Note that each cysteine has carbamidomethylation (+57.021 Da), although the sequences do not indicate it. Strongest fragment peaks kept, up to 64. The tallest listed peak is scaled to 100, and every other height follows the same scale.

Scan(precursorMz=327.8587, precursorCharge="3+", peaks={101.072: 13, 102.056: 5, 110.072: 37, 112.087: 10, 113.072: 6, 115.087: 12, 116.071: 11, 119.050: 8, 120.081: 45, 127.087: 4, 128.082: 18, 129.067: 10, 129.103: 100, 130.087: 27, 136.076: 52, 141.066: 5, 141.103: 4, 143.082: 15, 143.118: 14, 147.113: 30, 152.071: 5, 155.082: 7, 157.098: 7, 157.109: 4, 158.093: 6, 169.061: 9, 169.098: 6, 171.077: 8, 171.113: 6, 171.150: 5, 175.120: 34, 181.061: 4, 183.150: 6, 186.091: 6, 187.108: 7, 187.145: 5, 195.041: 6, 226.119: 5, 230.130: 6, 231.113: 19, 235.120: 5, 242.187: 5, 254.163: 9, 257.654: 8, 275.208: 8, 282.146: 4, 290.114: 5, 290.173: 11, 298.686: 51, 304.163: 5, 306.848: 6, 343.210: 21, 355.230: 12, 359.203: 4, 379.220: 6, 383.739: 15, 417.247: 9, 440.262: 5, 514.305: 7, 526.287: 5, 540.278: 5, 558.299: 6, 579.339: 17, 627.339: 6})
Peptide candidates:
1. NTGIPRPAR (99%)
Chemical formula: C41H72N16O12; Calculated mass: 980.5516 Da; Share of listed intensity explained: 22%; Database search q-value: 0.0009; Organism: Neurospora crassa; Measured neutral mass: 980.554 Da; Order not shown by the fragments: N1-T2, P5-R6, P7-A8
Matched peaks:
- y1, 175.12
- y3, 343.21
- y5(2+), 298.69
- y6(2+), 355.23
- y7(2+), 383.74
- y1-H2O, 157.11
- y1-NH3, 158.09
- y5-NH3, 579.34
- y5-NH3(2+), 290.17
- immonium R-NH3, 112.09

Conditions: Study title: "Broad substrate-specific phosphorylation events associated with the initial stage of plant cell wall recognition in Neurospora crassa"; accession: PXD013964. organism=Neurospora crassa. Proteins were cut into peptides with trypsin. The spectra were recorded on Q Exactive.